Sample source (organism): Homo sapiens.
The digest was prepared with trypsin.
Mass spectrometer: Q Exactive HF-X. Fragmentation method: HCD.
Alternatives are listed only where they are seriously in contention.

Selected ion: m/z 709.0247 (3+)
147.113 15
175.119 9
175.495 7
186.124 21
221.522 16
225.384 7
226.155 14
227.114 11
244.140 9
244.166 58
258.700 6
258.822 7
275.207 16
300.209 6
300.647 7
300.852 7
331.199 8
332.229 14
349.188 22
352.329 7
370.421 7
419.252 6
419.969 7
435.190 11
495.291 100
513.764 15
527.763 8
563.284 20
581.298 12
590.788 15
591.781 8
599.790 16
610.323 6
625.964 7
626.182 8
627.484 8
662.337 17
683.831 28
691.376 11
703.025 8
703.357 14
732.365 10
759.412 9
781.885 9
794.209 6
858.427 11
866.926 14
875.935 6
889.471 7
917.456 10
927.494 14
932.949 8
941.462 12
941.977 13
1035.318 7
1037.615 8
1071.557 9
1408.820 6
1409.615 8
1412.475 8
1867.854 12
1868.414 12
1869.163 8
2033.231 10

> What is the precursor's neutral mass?
That works out to 2124.052 Da: (m/z − 1.00728) × 3.

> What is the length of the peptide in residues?
It has 21 residues.

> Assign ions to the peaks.
| m/z | ion |
|---|---|
| 147.11 | y(1) |
| 244.17 | y(2) |
| 563.28 | y(5) |
| 759.41 | y(7) |
| 927.49 | y(9) |
| 1071.56 | y(11) |
| 244.14 | b(2) |
| 662.34 | b(6) |
| 917.46 | b(9) |
| 527.76 | b(10)++ |
| 599.79 | b(12)++ |
| 683.83 | b(14)++ |
| 732.37 | b(15)++ |
| 781.89 | b(16)++ |
| 875.94 | b(18)++ |
| 941.46 | b(19)++ |
| 226.16 | y(2)-H2O |
| 227.11 | b(2)-NH3 |
| 590.79 | b(12)-H2O++ |
| 866.93 | b(18)-H2O++ |
| 932.95 | b(19)-NH3++ |
| 703.03 | precursor-H2O+++ |
| 703.36 | precursor-NH3+++ |

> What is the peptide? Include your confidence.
{"SRPPSHPSAHGSPAPVSTMPK": "almost certain, 99%"}

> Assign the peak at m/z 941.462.
Peak m/z 941.462 -> b(19)++: the first 19 residues (SRPPSHPSAHGSPAPVSTM), charge 2+.

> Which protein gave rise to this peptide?
Ataxin-2 (ATXN2, Q99700), residues 593 to 613.

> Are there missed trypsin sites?
It has none.

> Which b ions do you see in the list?
b2, b6, b9, b10, b12, b14, b15, b16, b18 and b19.